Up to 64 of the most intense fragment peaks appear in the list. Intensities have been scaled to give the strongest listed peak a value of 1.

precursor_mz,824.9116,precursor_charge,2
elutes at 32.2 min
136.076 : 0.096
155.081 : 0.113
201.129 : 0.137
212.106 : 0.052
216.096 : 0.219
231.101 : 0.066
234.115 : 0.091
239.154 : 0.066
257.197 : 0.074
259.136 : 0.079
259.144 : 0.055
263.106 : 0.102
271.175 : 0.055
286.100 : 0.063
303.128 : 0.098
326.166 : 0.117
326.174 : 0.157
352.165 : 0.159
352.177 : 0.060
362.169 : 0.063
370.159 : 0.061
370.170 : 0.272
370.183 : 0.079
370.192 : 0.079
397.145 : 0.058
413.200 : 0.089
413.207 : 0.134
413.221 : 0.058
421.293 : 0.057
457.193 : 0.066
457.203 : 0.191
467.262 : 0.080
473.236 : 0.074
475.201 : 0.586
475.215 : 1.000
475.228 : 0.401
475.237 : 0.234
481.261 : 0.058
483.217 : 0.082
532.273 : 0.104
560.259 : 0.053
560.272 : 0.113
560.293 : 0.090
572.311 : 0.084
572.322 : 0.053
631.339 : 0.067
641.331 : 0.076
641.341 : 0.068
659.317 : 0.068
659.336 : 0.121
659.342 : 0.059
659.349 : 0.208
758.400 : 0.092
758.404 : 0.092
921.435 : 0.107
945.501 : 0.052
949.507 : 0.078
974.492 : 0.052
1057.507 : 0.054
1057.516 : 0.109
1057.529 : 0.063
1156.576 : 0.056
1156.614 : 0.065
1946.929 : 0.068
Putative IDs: {"SPIDFVVTDTVPGSQS": "90%"}
Calculated mass: 1647.7992 Da; Protein's organism: Homo sapiens; Measured neutral mass: 1647.809 Da; Residues whose order the peaks leave open: S1-D4, T8-D9, T10-V11, P12-S16
Ions assigned:
y5+	475.215
int(PGSQ)	370.170
y2-H2O+	216.096
y5-H2O+	457.203
int(PID)	326.174
b5+	560.272
b10-H2O+	1057.516
a5+	532.273
y3-H2O+	303.128
b7+	758.404
b4+	413.200
int(PIDFV)	572.311
b6-H2O+	641.331
int(PIDF)	473.236
int(DFV)	362.169
b6+	659.342
b11-H2O+	1156.576
b9+	974.492

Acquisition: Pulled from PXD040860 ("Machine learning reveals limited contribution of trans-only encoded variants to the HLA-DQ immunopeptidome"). Organism: Homo sapiens. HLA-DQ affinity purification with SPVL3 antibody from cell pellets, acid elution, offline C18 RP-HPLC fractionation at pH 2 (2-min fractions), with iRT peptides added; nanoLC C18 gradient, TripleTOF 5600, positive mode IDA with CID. The peptides were not produced by a protease digestion step. Note that the instrument was TripleTOF 5600.